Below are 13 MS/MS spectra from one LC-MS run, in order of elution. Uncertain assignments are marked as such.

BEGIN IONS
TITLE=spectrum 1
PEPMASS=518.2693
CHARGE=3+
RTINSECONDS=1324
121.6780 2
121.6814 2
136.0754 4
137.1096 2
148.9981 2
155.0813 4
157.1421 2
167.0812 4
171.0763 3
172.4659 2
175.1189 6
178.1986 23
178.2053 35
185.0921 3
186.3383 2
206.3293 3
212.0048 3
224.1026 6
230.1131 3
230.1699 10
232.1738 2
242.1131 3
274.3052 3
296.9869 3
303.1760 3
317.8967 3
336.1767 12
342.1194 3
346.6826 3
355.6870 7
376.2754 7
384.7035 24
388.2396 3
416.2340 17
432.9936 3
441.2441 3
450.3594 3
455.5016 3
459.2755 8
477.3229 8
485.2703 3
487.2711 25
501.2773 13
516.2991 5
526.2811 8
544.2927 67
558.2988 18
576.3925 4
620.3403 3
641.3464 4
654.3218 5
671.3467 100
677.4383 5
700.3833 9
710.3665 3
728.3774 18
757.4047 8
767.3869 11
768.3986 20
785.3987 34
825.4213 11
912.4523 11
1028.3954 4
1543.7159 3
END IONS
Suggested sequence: (tmt)-GEAGPSGPP(ox)GPTGAR
Assignment confidence: 90%
Other possibilities: none found
Formula: C62[13C]4H106N19[15N]O23 | Bonds covered: 11 of 14
Interpreted peaks:
175.1189	y1
303.1760	y3
501.2773	y5
558.2988	y6
671.3467	y7
336.1767	y7(2+)
768.3986	y8
384.7035	y8(2+)
825.4213	y9
912.4523	y10
416.2340	b2
487.2711	b3
544.2927	b4
641.3464	b5
728.3774	b6
785.3987	b7
654.3218	y7-17
526.2811	b4-18
710.3665	b6-18
767.3869	b7-18
388.2396	a2
459.2755	a3
516.2991	a4
700.3833	a6
757.4047	a7
155.0813	internal GP
167.0812	internal PS-18
171.0763	internal P(ox)G
185.0921	internal PS
224.1026	internal GPS-18
230.1131	internal TGA
242.1131	internal GPS
230.1699	intact tag

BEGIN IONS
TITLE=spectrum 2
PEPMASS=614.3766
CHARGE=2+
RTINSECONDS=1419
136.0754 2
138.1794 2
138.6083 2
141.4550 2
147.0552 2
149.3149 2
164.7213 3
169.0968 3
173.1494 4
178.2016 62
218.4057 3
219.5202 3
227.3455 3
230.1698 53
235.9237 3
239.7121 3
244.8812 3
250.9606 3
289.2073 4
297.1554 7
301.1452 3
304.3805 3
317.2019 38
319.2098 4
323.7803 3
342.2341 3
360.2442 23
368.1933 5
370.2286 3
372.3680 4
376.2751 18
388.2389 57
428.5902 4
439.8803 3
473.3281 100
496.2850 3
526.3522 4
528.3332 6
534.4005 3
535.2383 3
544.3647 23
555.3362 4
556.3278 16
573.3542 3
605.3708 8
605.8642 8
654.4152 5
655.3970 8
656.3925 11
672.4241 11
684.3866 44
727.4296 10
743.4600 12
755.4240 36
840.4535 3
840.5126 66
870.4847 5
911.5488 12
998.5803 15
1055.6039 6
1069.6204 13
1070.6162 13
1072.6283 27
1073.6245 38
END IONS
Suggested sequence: (tmt)-SAPAQAPK(tmt)
Assignment confidence: 99%
Other possibilities: none found
Formula: C49[13C]8H96N12[15N]2O15 | Bonds covered: 7 of 7
Interpreted peaks:
376.2751	y1
473.3281	y2
544.3647	y3
672.4241	y4
743.4600	y5
840.5126	y6
911.5488	y7
317.2019	b1
388.2389	b2
556.3278	b4
684.3866	b5
755.4240	b6
526.3522	y3-18
654.4152	y4-18
655.3970	y4-17
370.2286	b2-18
289.2073	a1
360.2442	a2
528.3332	a4
656.3925	a5
727.4296	a6
605.3708	parent-18(2+)
605.8642	parent-17(2+)
169.0968	internal AP
297.1554	internal PAQ
368.1933	internal APAQ
230.1698	intact tag

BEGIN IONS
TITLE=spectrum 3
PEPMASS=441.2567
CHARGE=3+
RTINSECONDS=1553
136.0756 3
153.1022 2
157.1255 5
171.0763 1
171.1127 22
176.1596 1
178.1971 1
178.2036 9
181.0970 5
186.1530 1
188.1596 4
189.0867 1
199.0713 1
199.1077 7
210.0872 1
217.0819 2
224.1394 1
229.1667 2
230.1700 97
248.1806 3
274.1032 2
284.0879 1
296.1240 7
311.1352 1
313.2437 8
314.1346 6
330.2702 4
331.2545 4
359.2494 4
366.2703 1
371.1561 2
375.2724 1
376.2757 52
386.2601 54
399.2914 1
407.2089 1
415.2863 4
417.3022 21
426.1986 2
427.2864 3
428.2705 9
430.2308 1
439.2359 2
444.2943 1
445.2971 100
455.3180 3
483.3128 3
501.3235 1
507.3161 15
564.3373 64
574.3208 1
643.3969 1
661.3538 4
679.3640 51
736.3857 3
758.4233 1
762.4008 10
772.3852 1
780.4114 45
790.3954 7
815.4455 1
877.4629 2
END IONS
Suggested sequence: SK(tmt)PTDGMK(tmt)
Assignment confidence: 99%
Other possibilities: none found
Formula: C51[13C]8H102N12[15N]2O17S | Bonds covered: 6 of 7
Interpreted peaks:
376.2757	y1
507.3161	y2
564.3373	y3
679.3640	y4
780.4114	y5
877.4629	y6
439.2359	y6(2+)
445.2971	b2
643.3969	b4
758.4233	b5
815.4455	b6
359.2494	y1-17
661.3538	y4-18
762.4008	y5-18
430.2308	y6-18(2+)
427.2864	b2-18
428.2705	b2-17
417.3022	a2
171.1127	internal PT-28
181.0970	internal PT-18
189.0867	internal TD-28
199.0713	internal TD-18
199.1077	internal PT
217.0819	internal TD
274.1032	internal TDG
296.1240	internal PTD-18
314.1346	internal PTD
371.1561	internal PTDG
455.3180	internal K(tmt)P
230.1700	intact tag

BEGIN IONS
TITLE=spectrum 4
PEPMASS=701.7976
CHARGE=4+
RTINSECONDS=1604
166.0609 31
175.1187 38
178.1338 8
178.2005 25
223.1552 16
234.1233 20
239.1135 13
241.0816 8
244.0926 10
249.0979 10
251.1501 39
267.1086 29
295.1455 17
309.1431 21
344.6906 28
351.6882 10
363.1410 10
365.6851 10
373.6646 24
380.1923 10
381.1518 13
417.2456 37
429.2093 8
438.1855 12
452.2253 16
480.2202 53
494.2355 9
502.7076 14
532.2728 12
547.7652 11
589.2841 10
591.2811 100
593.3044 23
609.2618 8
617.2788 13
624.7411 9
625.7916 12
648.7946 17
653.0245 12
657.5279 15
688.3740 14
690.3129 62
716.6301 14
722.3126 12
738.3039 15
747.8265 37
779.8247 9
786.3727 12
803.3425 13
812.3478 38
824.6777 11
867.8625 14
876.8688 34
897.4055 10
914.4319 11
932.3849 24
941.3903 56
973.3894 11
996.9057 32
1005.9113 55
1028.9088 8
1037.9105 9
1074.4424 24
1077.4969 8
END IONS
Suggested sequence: IHENVHEEEEDM(ox)DSYQDRDLER
Assignment confidence: 99%
Other possibilities: none found
Formula: C113H170N34O48S | Bonds covered: 15 of 21
Interpreted peaks:
175.1187	y1
417.2456	y3
532.2728	y4
688.3740	y5
344.6906	y5(2+)
547.7652	y8(2+)
591.2811	y9(2+)
648.7946	y10(2+)
722.3126	y11(2+)
779.8247	y12(2+)
973.3894	y15(2+)
1037.9105	y16(2+)
251.1501	b2
380.1923	b3
494.2355	b4
593.3044	b5
365.6851	b6(2+)
786.3727	y6-17
914.4319	y7-17
1077.4969	y8-17
690.3129	y11-64(2+)
747.8265	y12-64(2+)
941.3903	y15-64(2+)
1005.9113	y16-64(2+)
1028.9088	y16-18(2+)
223.1552	a2
363.1410	internal HEN-18
381.1518	internal HEN
480.2202	internal HENV

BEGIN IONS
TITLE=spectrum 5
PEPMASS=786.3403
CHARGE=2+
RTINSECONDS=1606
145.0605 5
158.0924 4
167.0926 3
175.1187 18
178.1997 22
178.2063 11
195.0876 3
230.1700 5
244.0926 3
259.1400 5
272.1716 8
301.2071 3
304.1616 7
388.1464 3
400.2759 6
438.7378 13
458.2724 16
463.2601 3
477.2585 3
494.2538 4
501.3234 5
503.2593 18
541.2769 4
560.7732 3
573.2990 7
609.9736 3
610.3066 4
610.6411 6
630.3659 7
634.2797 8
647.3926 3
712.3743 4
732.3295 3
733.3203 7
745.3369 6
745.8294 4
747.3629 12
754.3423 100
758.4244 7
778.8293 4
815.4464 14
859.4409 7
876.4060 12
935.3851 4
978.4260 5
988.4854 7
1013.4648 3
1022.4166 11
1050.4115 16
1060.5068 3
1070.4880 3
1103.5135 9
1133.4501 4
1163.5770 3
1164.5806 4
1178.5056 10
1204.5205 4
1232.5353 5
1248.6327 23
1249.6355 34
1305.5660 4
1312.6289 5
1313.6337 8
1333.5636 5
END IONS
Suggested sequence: SGNEDEFRDM(ox)VTR
Assignment confidence: 60%
Other possibilities: none found
Interpreted peaks:
175.1187	y1
145.0605	b2
388.1464	b4
935.3851	b8
1050.4115	b9
158.0924	y1-17
259.1400	y2-17
458.2724	y4-64
573.2990	y5-64
1133.4501	b10-64
1333.5636	b12-64
1022.4166	a9
754.3423	parent-64(2+)

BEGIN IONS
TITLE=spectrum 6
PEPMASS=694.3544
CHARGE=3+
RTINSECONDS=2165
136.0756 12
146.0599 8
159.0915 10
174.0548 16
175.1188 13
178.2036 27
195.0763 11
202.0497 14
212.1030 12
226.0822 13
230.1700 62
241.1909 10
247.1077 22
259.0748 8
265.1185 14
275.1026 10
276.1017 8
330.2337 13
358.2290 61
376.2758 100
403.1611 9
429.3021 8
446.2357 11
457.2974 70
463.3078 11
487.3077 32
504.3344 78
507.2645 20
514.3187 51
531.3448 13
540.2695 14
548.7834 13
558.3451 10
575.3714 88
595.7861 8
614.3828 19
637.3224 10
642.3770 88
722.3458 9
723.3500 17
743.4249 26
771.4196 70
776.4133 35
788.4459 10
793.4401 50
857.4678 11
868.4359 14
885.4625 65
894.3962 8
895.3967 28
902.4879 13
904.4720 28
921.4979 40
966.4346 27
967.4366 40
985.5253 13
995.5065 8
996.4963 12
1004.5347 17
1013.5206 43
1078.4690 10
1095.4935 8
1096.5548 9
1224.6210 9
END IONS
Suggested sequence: (tmt)-QVGQENQM(ox)QW(diox)AQK(tmt)
Assignment confidence: 90%
Other possibilities: none found
Formula: C82[13C]8H143N23[15N]2O29S | Bonds covered: 12 of 12
Interpreted peaks:
376.2758	y1
504.3344	y2
575.3714	y3
793.4401	y4
921.4979	y5
358.2290	b1
457.2974	b2
514.3187	b3
642.3770	b4
771.4196	b5
885.4625	b6
1013.5206	b7
487.3077	y2-17
558.3451	y3-17
776.4133	y4-17
904.4720	y5-17
1004.5347	y6-64
868.4359	b6-17
995.5065	b7-18
996.4963	b7-17
1096.5548	b8-64
1224.6210	b9-64
330.2337	a1
429.3021	a2
614.3828	a4
743.4249	a5
857.4678	a6
985.5253	a7
276.1017	internal QM(ox)
159.0915	imm(W)
230.1700	intact tag

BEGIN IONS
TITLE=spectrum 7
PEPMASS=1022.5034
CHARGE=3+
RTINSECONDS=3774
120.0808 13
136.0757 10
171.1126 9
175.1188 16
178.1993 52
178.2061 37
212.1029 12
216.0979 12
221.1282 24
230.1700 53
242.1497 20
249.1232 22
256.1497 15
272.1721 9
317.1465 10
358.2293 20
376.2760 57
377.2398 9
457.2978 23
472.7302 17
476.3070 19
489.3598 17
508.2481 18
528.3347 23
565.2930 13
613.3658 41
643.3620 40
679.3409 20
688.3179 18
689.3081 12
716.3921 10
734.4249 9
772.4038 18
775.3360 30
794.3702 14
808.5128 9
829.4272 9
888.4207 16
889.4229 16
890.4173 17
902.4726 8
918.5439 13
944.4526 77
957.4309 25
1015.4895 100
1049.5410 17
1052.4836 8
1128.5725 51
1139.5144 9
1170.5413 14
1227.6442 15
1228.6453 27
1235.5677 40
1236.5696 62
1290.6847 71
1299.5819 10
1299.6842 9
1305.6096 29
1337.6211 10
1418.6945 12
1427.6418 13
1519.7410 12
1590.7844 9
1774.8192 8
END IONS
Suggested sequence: (tmt)-FVHPC(cam)TQM(ox)EVATIGGEEC(cam)VLGLTDR as its M+1 isotope
Assignment confidence: 90%
Other possibilities: none found
Formula: C127[13C]4H211N34[15N]O43S3 | Bonds covered: 9 of 24
Interpreted peaks:
175.1188	y1
1305.6096	y12
1418.6945	y13
1519.7410	y14
1590.7844	y15
377.2398	b1
476.3070	b2
613.3658	b3
688.3179	b9(2+)
120.0808	imm(F)
230.1700	intact tag

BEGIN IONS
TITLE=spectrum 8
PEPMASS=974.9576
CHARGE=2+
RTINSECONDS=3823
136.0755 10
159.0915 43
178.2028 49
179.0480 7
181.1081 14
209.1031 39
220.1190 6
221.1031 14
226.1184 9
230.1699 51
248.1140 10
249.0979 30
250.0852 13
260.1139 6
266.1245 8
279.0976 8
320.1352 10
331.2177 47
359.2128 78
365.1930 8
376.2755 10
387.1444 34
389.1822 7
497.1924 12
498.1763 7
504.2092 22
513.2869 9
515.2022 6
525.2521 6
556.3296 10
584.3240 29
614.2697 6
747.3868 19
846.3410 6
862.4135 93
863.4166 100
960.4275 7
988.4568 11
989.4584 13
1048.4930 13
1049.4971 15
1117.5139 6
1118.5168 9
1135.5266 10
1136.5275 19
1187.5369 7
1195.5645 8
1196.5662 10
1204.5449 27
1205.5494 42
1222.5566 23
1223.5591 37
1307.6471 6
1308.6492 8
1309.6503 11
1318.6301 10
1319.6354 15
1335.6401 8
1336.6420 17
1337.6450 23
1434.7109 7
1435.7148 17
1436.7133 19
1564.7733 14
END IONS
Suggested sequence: (tmt)-EPGAYDWSSIVQHAC(cam)
Assignment confidence: 99%
Other possibilities: none found
Formula: C83[13C]4H126N21[15N]O27S | Bonds covered: 13 of 14
Interpreted peaks:
179.0480	y1
250.0852	y2
387.1444	y3
515.2022	y4
614.2697	y5
359.2128	b1
513.2869	b3
584.3240	b4
747.3868	b5
862.4135	b6
1048.4930	b7
1135.5266	b8
1222.5566	b9
1335.6401	b10
1434.7109	b11
497.1924	y4-18
498.1763	y4-17
1117.5139	b8-18
1204.5449	b9-18
331.2177	a1
556.3296	a4
1307.6471	a10
226.1184	internal PGA
365.1930	internal VQH
389.1822	internal PGAY
504.2092	internal PGAYD
136.0755	imm(Y)
159.0915	imm(W)
230.1699	intact tag
863.4166	b6 iso1
1049.4971	b7 iso1
1308.6492	a10 iso1
1309.6503	a10 iso2

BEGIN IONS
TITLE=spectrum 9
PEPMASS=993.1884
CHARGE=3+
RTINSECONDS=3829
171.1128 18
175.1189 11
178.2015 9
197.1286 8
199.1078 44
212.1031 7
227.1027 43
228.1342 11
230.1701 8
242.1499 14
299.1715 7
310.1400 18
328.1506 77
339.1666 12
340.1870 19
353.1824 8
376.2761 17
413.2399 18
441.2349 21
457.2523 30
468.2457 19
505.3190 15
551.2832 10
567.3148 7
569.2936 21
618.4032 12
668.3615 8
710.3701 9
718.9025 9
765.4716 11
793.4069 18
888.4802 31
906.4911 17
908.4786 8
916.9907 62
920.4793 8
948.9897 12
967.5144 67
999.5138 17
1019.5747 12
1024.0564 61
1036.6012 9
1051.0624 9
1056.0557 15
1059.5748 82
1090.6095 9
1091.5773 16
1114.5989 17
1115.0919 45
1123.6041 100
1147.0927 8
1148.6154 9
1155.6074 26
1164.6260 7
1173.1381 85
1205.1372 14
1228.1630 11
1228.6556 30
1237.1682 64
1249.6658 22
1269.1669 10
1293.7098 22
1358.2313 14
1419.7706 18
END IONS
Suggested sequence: TPEIQVQALTGPNQGITEILM(ox)NRPNAR
Assignment confidence: 85%
Other possibilities: none found
Formula: C126H213N39O42S | Bonds covered: 12 of 26
Interpreted peaks:
175.1189	y1
457.2523	y4
920.4793	y16(2+)
948.9897	y17(2+)
999.5138	y18(2+)
1056.0557	y19(2+)
1091.5773	y20(2+)
1155.6074	y21(2+)
1205.1372	y22(2+)
1269.1669	y23(2+)
199.1078	b2
328.1506	b3
441.2349	b4
569.2936	b5
668.3615	b6
710.3701	y6-17
1036.6012	y9-64
888.4802	y16-64(2+)
916.9907	y17-64(2+)
967.5144	y18-64(2+)
1024.0564	y19-64(2+)
1059.5748	y20-64(2+)
1123.6041	y21-64(2+)
1147.0927	y21-17(2+)
1173.1381	y22-64(2+)
1237.1682	y23-64(2+)
310.1400	b3-18
551.2832	b5-18
171.1128	a2
413.2399	a4
299.1715	internal VQA
340.1870	internal PEI
468.2457	internal PEIQ
567.3148	internal PEIQV

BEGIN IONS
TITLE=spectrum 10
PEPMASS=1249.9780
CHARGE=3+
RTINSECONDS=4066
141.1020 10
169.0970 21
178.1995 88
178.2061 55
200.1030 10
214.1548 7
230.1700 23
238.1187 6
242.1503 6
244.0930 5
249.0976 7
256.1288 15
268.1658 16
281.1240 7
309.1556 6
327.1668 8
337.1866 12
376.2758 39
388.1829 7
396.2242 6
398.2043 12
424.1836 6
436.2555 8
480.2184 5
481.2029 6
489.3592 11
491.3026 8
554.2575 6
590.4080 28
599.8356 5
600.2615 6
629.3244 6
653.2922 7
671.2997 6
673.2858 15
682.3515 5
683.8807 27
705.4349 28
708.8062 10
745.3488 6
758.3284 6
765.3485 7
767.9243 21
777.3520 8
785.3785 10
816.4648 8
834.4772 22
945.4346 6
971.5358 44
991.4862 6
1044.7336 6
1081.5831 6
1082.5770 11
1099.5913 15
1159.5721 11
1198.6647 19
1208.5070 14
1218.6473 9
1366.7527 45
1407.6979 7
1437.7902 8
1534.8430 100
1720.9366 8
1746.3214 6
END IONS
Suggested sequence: GDTPASAASTGAAQIISAAGDTLSVPAPAVQHEDTIK(tmt)
Assignment confidence: 90%
Other possibilities: none found
Formula: C157[13C]4H264N43[15N]O58 | Bonds covered: 15 of 36
Interpreted peaks:
376.2758	y1
489.3592	y2
590.4080	y3
705.4349	y4
834.4772	y5
971.5358	y6
1099.5913	y7
1198.6647	y8
599.8356	y8(2+)
1366.7527	y10
683.8807	y10(2+)
1437.7902	y11
1534.8430	y12
767.9243	y12(2+)
1720.9366	y14
600.2615	b7
671.2997	b8
758.3284	b9
816.4648	y5-18
1081.5831	y7-18
1082.5770	y7-17
424.1836	b5-18
653.2922	b8-18
141.1020	internal PA-28
169.0970	internal PA
200.1030	internal AQ
214.1548	internal QI-28
238.1187	internal PAS-18
242.1503	internal QI
244.0930	internal AGD
256.1288	internal PAS
268.1658	internal VPA
327.1668	internal PASA
337.1866	internal PAPA
396.2242	internal PAVQ
398.2043	internal PASAA
436.2555	internal PAPAV
230.1700	intact tag

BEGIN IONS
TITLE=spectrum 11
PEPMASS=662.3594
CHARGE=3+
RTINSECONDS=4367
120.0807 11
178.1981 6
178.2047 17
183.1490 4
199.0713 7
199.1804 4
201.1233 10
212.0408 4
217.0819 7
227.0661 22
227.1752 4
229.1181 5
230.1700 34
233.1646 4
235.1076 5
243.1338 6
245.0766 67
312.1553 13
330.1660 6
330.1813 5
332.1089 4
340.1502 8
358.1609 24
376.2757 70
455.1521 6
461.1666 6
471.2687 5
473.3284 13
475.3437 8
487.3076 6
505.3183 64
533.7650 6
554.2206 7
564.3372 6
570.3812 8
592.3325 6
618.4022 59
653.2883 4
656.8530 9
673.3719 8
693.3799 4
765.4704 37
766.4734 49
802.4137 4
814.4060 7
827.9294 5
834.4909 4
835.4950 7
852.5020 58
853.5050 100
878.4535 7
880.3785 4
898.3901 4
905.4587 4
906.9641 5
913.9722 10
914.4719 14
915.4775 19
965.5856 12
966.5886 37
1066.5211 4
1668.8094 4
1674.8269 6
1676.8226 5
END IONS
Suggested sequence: (tmt)-TLNDELEIIEGMK(tmt) plus a sodium ion in place of a proton (+21.982 Da), site not determined
Assignment confidence: 40%
Other possibilities: none found
Interpreted peaks:
376.2757	y1
564.3372	y3
693.3799	y4
592.3325	y8(2+)
656.8530	y9(2+)
827.9294	y12(2+)
673.3719	b4
802.4137	b5
1066.5211	b7
230.1700	intact tag

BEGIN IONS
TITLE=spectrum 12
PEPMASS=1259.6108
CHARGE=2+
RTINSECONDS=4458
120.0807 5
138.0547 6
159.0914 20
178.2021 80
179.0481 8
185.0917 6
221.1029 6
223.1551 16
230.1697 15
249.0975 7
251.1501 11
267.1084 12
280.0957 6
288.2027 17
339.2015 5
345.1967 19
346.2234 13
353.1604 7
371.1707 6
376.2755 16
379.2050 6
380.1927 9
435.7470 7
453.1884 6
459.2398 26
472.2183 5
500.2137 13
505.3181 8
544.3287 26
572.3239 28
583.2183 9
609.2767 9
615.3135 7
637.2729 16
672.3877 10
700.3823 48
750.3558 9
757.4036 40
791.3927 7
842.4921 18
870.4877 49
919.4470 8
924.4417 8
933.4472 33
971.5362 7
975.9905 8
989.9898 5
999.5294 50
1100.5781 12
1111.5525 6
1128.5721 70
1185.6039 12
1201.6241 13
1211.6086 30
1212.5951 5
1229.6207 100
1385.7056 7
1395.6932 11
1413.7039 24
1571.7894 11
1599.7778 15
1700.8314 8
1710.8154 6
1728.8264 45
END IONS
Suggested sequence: (tmt)-DNIQGLEETPSWEHILFTC(cam)
Assignment confidence: 99%
Other possibilities: none found
Formula: C109[13C]4H169N26[15N]O36S | Bonds covered: 16 of 18
Interpreted peaks:
179.0481	y1
280.0957	y2
345.1967	b1
459.2398	b2
572.3239	b3
700.3823	b4
757.4036	b5
870.4877	b6
999.5294	b7
1128.5721	b8
1229.6207	b9
1413.7039	b11
1599.7778	b12
1728.8264	b13
933.4472	b14(2+)
989.9898	b15(2+)
1111.5525	b8-17
1211.6086	b9-18
1212.5951	b9-17
1395.6932	b11-18
1710.8154	b13-18
924.4417	b14-18(2+)
544.3287	a3
672.3877	a4
842.4921	a6
971.5362	a7
1100.5781	a8
1201.6241	a9
1385.7056	a11
1571.7894	a12
1700.8314	a13
185.0917	internal PS
223.1551	internal HI-28
249.0975	internal EH-18
251.1501	internal HI
267.1084	internal EH
353.1604	internal PSW-18
371.1707	internal PSW
380.1927	internal EHI
453.1884	internal WEH
472.2183	internal TPSW
500.2137	internal PSWE
637.2729	internal PSWEH
750.3558	internal PSWEHI
120.0807	imm(F)
159.0914	imm(W)
230.1697	intact tag

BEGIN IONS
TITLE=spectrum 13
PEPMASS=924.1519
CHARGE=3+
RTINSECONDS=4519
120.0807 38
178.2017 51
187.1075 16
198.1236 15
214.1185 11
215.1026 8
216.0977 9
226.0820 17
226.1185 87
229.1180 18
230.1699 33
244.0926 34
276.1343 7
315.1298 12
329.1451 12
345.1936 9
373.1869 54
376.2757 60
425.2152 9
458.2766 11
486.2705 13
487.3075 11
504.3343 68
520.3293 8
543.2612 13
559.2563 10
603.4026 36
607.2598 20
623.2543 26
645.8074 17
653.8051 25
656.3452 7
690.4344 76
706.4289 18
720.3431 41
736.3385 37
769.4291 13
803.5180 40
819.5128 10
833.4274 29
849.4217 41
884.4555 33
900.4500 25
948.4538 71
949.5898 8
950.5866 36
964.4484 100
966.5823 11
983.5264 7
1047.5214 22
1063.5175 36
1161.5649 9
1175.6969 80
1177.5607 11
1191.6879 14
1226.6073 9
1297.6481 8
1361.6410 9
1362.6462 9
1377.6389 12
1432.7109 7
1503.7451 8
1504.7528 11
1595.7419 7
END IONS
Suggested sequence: (tmt)-DM(diox)DLIDVNEAFAPQFLSVQK(tmt)
Assignment confidence: 90%
Other possibilities: none found
Formula: C118[13C]8H198N26[15N]2O39S | Bonds covered: 15 of 19
Interpreted peaks:
376.2757	y1
504.3343	y2
603.4026	y3
690.4344	y4
803.5180	y5
950.5866	y6
1175.6969	y8
345.1936	b1
623.2543	b3
736.3385	b4
849.4217	b5
964.4484	b6
1063.5175	b7
1177.5607	b8
1377.6389	b10
1595.7419	b12
487.3075	y2-17
187.1075	internal SV
198.1236	internal PQ-28
214.1185	internal VN
215.1026	internal DV
216.0977	internal NE-28
226.0820	internal NE-18
226.1185	internal PQ
229.1180	internal DL
244.0926	internal NE
276.1343	internal QF
315.1298	internal NEA
329.1451	internal DVN
373.1869	internal PQF
486.2705	internal PQFL
120.0807	imm(F)
230.1699	intact tag

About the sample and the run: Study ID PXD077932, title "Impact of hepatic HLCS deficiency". Biological source: Mus musculus. The sample: run type: fraction series; material: liver; genotype: Hlcs floxed; time: 24 h fasted; tmt mix: eGFP-injected control and iCre-injected Hlcs liver knockout; fraction: 13. Proteolysis was carried out with trypsin. Peptides were fragmented with HCD and the spectra were recorded on Orbitrap Fusion Lumos.